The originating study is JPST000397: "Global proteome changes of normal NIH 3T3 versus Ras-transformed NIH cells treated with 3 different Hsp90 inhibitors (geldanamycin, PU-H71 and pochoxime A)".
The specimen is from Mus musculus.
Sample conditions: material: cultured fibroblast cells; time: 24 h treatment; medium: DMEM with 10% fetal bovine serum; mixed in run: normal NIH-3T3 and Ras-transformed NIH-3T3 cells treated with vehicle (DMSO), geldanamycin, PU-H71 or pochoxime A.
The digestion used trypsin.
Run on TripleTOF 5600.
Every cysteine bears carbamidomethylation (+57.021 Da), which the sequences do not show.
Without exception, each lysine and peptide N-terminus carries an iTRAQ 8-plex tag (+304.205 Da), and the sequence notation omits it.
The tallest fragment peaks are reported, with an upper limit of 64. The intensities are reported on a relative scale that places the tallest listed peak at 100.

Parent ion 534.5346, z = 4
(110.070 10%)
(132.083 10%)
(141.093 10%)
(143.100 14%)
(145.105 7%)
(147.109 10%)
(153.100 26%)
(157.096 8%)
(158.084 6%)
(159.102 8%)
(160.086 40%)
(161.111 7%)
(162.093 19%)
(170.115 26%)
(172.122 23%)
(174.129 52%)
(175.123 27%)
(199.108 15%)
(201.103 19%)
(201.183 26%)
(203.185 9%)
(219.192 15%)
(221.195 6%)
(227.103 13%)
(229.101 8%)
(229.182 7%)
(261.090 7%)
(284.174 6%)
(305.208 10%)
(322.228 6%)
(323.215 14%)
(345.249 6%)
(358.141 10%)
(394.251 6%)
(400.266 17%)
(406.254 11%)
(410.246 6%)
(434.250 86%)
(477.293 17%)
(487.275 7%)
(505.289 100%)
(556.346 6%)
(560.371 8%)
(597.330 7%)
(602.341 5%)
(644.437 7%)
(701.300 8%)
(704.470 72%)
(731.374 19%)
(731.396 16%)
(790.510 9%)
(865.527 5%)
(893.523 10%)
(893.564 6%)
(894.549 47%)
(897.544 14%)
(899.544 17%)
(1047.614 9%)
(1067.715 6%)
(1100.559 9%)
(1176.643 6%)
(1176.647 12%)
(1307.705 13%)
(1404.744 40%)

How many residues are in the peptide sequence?
The peptide has 13 residues.

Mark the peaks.
358.141 (internal EPM); 406.254 (a1); 410.246 (y4++); 434.250 (b1); 477.293 (a2); 487.275 (b2-H2O); 505.289 (b2); 602.341 (b3); 704.470 (y3); 731.396 (b4); 1047.614 (y6); 1176.647 (y7); 1307.705 (y8); 1404.744 (y9)

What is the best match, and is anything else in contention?
1. EAPEPMELDDPKR	almost certain

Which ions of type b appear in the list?
b1, b2, b3 and b4.

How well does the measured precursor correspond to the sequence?
Calculated m/z 534.5370 implies an error of -4.5 ppm.

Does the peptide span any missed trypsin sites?
n = 1; after K12.

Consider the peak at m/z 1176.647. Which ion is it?
The peak at m/z 1176.647 is the ion y7, which here means the last 7 residues (ELDDPKR), charge 1+.